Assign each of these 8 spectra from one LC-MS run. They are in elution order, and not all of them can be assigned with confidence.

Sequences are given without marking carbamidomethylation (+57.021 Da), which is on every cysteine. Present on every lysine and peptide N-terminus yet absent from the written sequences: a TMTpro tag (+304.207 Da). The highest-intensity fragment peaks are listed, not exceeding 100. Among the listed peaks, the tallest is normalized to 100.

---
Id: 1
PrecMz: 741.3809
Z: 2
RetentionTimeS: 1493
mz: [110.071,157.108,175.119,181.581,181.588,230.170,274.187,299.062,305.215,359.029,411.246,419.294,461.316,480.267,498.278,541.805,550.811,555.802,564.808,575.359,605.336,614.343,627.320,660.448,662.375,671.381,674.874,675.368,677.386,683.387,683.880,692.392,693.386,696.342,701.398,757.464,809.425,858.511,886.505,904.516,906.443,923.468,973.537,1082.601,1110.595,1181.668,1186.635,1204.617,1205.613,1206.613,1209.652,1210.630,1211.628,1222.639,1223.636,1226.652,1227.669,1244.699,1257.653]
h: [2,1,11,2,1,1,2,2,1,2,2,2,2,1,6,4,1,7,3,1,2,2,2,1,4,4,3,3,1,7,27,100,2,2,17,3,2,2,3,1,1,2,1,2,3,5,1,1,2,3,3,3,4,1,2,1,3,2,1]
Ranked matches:
- RNLS(+79.97)ESHVR, 98%
PTMs: phosphorylation on S4
Calculated mass: 1480.7472 Da
Peak labels:
110.071  immonium H
157.108  y1-18
175.119  y1
274.187  y2
305.215  cleaved tag
411.246  y3
461.316  b1
480.267  y4-18
498.278  y4
555.802  b7-98(2+)
575.359  b2
605.336  b8-98(2+)
627.320  y5
660.448  a3
692.392  precursor-98(2+)
696.342  y6-98
757.464  b4-98
809.425  y7-98
886.505  b5-98
923.468  y8-98
973.537  b6-98
1110.595  b7-98

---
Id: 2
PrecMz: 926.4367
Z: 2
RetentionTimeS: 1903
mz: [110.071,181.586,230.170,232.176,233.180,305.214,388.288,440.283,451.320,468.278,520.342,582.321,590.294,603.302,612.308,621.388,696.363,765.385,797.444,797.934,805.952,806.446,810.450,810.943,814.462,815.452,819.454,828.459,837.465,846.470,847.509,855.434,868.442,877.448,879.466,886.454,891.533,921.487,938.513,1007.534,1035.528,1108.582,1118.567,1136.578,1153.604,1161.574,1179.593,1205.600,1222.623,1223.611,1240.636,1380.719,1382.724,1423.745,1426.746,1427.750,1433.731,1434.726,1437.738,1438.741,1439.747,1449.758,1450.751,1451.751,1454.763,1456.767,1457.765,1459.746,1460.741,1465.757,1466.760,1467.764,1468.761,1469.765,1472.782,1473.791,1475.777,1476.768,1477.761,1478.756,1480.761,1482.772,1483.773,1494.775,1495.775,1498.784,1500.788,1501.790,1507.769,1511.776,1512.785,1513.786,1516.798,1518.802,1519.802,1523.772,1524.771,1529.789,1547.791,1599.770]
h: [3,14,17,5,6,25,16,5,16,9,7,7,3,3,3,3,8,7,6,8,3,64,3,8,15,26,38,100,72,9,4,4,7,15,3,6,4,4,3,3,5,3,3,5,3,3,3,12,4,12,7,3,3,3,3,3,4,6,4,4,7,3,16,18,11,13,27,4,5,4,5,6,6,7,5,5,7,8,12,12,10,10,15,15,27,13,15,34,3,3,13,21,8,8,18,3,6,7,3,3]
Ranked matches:
- YNNS(+79.97)RNTS(+79.97)K, 90%
PTMs: phosphorylation on S4 and phosphorylation on S8
Calculated mass: 1850.8574 Da
Peak labels:
305.214  cleaved tag
440.283  a1
451.320  y1
468.278  b1
520.342  y2-98
582.321  b2
621.388  y3-98
696.363  b3
765.385  b4-98
877.448  precursor-98(2+)
891.533  y5-98
921.487  b5-98
1035.528  b6-98
1136.578  b7-98

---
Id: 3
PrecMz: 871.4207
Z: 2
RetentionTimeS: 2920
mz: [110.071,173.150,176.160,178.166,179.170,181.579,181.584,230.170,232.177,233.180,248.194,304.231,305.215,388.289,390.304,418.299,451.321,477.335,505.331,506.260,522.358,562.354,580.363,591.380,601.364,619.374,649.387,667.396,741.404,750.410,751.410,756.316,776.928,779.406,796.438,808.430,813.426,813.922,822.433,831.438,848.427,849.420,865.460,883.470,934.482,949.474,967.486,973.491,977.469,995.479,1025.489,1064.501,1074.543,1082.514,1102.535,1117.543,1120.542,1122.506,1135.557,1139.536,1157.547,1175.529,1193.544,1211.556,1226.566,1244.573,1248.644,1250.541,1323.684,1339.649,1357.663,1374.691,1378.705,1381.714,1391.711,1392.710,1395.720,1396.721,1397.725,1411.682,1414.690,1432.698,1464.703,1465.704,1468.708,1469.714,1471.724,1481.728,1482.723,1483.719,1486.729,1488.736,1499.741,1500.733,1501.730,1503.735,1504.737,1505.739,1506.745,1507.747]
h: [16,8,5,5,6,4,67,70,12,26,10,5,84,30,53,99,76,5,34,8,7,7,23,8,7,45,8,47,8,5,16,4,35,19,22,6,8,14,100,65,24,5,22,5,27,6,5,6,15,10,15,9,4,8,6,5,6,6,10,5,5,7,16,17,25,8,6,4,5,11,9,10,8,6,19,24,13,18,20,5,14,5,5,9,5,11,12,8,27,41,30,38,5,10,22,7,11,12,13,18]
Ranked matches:
- LSNCS(+79.97)ESEK, 98%
PTMs: phosphorylation on S5
Calculated mass: 1740.8251 Da
Peak labels:
305.215  cleaved tag
390.304  a1
418.299  b1
451.321  y1
477.335  a2
505.331  b2
562.354  y2-18
580.363  y2
591.380  a3
601.364  b3-18
619.374  b3
649.387  y3-18
667.396  y3
751.410  a4
779.406  b4
796.438  y4
822.433  precursor-98(2+)
848.427  b5-98
865.460  y5-98
977.469  b6-98
1025.489  y6-98
1064.501  b7-98
1139.536  y7-98
1193.544  b8-98
1226.566  y8-98

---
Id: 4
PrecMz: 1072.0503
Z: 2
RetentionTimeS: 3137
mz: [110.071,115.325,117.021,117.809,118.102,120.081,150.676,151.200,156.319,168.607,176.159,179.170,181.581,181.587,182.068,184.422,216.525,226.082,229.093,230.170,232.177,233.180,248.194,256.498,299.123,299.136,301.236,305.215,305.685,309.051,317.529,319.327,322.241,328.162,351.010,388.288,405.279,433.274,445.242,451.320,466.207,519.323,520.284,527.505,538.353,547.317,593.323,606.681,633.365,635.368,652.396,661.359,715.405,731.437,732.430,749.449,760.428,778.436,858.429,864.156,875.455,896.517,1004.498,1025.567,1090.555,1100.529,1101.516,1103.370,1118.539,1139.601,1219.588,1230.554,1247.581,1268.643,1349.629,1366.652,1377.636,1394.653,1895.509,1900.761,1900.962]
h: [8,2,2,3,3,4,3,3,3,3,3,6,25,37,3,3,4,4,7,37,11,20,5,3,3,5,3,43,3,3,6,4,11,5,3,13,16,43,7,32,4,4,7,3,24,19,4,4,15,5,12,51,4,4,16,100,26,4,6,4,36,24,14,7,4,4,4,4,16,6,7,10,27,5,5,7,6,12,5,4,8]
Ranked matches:
- QNNVDENEFPNSK, 99%
PTMs: only the fixed ones
Calculated mass: 2142.0839 Da
Peak labels:
120.081  immonium F
229.093  internal NN
299.136  internal PNS
305.215  cleaved tag
328.162  internal NNV
405.279  a1
433.274  b1
451.320  y1
519.323  a2
538.353  y2
547.317  b2
633.365  a3
635.368  y3-17
652.396  y3
661.359  b3
731.437  y4-18
732.430  a4
749.449  y4
760.428  b4
858.429  b5-17
875.455  b5
896.517  y5
1004.498  b6
1025.567  y6
1100.529  b7-18
1101.516  b7-17
1118.539  b7
1139.601  y7
1219.588  a8
1230.554  b8-17
1247.581  b8
1268.643  y8
1366.652  y9-17
1377.636  b9-17
1394.653  b9

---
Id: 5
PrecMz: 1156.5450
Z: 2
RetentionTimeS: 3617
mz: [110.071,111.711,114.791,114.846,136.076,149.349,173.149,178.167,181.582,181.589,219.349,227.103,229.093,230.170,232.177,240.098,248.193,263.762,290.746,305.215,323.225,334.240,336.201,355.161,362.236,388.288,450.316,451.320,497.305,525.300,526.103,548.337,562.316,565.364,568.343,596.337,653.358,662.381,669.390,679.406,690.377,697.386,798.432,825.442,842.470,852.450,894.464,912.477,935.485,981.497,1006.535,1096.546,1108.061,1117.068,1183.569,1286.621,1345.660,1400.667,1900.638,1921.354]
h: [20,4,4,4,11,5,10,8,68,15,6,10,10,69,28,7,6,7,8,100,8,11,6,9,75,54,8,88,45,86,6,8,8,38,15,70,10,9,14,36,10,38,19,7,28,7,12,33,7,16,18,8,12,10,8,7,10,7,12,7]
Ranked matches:
- GYATTNS(+79.97)NNYYNNK, 95%
PTMs: phosphorylation on S7
Calculated mass: 2311.0767 Da
Peak labels:
136.076  immonium Y
229.093  internal NN
305.215  cleaved tag
334.240  a1
362.236  b1
451.320  y1
497.305  a2
525.300  b2
548.337  y2-17
565.364  y2
568.343  a3
596.337  b3
662.381  y3-17
669.390  a4
679.406  y3
697.386  b4
798.432  b5
825.442  y4-17
842.470  y4
894.464  b6-18
912.477  b6
981.497  b7-98

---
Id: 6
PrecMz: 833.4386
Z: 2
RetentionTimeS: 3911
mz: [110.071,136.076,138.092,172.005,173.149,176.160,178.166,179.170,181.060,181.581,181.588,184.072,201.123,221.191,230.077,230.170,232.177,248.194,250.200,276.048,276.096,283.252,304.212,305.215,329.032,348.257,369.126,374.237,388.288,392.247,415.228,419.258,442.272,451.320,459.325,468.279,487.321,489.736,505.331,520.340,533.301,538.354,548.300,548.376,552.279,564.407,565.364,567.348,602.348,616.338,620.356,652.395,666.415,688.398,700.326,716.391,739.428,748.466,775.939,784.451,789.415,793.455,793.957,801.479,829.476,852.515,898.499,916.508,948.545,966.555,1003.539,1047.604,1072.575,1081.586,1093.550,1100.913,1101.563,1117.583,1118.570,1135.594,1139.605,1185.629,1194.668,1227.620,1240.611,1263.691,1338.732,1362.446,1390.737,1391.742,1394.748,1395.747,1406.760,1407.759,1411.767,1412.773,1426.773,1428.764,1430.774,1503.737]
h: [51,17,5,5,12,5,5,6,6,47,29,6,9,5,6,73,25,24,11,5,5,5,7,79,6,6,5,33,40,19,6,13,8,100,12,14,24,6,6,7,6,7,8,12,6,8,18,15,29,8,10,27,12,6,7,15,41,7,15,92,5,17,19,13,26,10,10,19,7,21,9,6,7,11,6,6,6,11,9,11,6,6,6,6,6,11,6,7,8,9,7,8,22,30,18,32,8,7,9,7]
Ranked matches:
- S(+79.97)IDNLSSNK, 99%
PTMs: phosphorylation on S1
Calculated mass: 1664.8632 Da
Peak labels:
305.215  cleaved tag
451.320  y1
487.321  b2-98
565.364  y2
602.348  b3-98
652.395  y3
700.326  b3
716.391  b4-98
739.428  y4
784.451  precursor-98(2+)
829.476  b5-98
852.515  y5
916.508  b6-98
948.545  y6-18
966.555  y6
1003.539  b7-98
1081.586  y7
1117.583  b8-98
1194.668  y8

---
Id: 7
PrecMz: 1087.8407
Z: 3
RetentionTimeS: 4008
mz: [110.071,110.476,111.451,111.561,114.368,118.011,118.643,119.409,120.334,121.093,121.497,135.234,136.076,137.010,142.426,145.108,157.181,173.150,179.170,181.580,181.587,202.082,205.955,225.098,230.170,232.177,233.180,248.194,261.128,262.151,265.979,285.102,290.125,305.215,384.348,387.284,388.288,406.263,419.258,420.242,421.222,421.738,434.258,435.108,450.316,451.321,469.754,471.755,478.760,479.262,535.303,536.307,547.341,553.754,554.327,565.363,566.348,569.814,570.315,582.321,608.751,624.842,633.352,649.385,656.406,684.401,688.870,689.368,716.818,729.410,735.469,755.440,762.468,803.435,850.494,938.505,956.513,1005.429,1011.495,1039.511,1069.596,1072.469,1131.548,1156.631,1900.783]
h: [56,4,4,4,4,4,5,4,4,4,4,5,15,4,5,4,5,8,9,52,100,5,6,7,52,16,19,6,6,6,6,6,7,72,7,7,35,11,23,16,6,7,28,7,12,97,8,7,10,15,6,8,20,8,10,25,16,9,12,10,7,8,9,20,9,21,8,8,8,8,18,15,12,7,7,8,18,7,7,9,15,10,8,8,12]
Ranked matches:
- ELHASNISHM(+15.99)LNEDNS(+79.97)NEIM(+15.99)DK, 65%
- ELHASNIS(+79.97)HM(+15.99)LNEDNSNEIM(+15.99)DK, 25%
Peak labels (first sequence):
110.071  immonium H
305.215  cleaved tag
406.263  a1
421.738  b5(2+)
434.258  b1
451.321  y1
469.754  b6-18(2+)
478.760  b6(2+)
535.303  b7(2+)
547.341  b2
566.348  y2
569.814  b8-18(2+)
570.315  b8-18(2+)+i
649.385  y3-64
656.406  a3
684.401  b3
755.440  b4
762.468  y4-64
938.505  b6-18
956.513  b6
1069.596  b7
1156.631  b8

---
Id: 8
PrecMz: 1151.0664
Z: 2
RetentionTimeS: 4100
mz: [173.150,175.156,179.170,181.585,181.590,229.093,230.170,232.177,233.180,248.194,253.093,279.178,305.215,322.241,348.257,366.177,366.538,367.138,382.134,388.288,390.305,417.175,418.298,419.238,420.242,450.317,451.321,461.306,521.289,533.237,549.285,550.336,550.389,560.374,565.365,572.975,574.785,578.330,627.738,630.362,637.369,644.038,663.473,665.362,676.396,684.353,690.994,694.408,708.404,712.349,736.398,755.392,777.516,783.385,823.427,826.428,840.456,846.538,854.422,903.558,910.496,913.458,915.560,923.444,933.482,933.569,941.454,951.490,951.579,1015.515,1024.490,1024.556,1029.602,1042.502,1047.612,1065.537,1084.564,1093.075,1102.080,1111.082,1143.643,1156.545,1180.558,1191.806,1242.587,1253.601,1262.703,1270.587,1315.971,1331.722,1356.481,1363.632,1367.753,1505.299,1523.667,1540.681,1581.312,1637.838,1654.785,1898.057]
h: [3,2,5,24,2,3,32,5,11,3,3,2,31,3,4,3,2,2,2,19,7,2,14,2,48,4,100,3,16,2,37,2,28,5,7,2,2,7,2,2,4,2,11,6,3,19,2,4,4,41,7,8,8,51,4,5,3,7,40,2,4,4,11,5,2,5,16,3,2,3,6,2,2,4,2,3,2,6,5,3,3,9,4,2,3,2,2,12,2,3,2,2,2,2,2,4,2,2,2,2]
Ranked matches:
- DEYAASTNNSS(+79.97)NLVK, 95%
PTMs: phosphorylation on S11
Calculated mass: 2300.1183 Da
Peak labels:
229.093  internal NN
305.215  cleaved tag
417.175  internal STNN
420.242  b1
451.321  y1
521.289  a2
549.285  b2
550.389  y2
663.473  y3
684.353  a3
712.349  b3
755.392  a4
777.516  y4
783.385  b4
826.428  a5
846.538  y5-98
854.422  b5
913.458  a6
923.444  b6-18
933.569  y6-98
941.454  b6
1024.490  b7-18
1042.502  b7
1047.612  y7-98
1102.080  precursor-98(2+)
1156.545  b8
1242.587  a9
1262.703  y9-98
1270.587  b9
1540.681  b12-98

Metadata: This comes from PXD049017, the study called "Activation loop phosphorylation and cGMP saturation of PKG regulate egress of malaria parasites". Sampled organism(s): Plasmodium falciparum 3D7. Sample conditions: strain: 3D7; material: schizonts; treatment: compound 2 for 2 h then washout for 15 min; extract: phosphopeptides (SMOAC TiO2 and Fe-NTA), high pH reversed-phase fraction; tmt mix: PKG-GFP control, pkg T695A and pkg T695E lines (rapamycin treated), 3 biological x 2 technical replicates; fraction: 4. Proteolytic enzyme: trypsin. The instrument was Orbitrap Eclipse, and the fragmentation method was HCD.